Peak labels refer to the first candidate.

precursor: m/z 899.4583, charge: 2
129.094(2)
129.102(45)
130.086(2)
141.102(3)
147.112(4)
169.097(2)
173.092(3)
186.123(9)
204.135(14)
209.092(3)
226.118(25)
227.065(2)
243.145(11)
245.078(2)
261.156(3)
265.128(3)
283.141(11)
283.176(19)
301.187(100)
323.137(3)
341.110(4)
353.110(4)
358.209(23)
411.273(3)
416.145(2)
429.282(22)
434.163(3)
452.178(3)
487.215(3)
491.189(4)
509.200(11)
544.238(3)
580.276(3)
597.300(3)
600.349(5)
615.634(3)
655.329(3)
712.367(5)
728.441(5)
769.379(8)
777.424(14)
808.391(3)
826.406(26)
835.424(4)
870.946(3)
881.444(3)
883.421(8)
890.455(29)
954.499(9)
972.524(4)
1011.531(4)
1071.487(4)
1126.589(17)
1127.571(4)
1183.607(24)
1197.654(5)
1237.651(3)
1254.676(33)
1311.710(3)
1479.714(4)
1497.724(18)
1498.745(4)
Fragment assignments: no ion series assigned
Candidates, best first: unassigned
Precursor neutral mass: 1796.902 Da

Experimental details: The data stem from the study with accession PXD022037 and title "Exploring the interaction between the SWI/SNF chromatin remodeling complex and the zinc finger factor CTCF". organism=Homo sapiens. Lysates (±Benzonase) immunoprecipitated with anti-CTCF or IgG, protein A magnetic beads, on-bead reduction, alkylation and trypsin digestion; nanoLC C18 on Q Exactive, positive mode, data-dependent top 5 HCD; searched against SWI/SNF subunit database. Recorded for this sample: strain: WiT49; material: cell lysate immunoprecipitate; genotype: CTCF overexpression; treatment: anti-CTCF immunoprecipitation; lysate pretreatment: none. Enzyme used for proteolysis: trypsin. MS/MS on Q Exactive HF, fragmentation by HCD.